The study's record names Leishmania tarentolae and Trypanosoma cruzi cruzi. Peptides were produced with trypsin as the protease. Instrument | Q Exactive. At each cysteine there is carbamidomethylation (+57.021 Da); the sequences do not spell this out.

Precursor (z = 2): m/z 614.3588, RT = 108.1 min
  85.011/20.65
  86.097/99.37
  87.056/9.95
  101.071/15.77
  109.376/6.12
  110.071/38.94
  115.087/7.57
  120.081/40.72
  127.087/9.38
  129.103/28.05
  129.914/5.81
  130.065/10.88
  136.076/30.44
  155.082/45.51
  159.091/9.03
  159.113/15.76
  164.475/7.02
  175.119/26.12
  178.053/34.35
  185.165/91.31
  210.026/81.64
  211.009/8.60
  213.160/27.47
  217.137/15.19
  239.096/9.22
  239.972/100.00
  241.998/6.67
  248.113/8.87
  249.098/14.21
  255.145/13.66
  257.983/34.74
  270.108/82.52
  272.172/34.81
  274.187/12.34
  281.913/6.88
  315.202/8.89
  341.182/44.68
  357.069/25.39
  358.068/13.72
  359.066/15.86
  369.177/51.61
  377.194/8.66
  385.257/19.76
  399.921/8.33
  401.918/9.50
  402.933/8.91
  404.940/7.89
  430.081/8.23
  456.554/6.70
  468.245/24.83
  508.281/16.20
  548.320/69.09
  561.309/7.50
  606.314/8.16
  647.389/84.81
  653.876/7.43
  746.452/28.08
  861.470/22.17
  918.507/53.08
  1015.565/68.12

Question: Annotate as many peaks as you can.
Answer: 175.119 [y1] | 272.172 [y2] | 385.257 [y3] | 548.320 [y4] | 647.389 [y5] | 746.452 [y6] | 918.507 [y8] | 1015.565 [y9] | 508.281 [y9(2+)] | 213.160 [b2] | 255.145 [y2-NH3] | 185.165 [a2] | 127.087 [PG-CO internal] | 155.082 [PG internal] | 270.108 [PGD internal] | 369.177 [PGDV internal] | 468.245 [PGDVV internal] | 86.097 [imm L/I] | 136.076 [imm Y]

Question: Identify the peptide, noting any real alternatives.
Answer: VLPGDVVYIPR
Match confidence: 0.99

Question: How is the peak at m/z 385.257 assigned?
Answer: The ion y3 accounts for m/z 385.257: the last 3 residues (IPR), charge 1+.

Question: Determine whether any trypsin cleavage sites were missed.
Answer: No site was missed.

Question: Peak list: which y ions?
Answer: y1, y2, y3, y4, y5, y6, y8 and y9.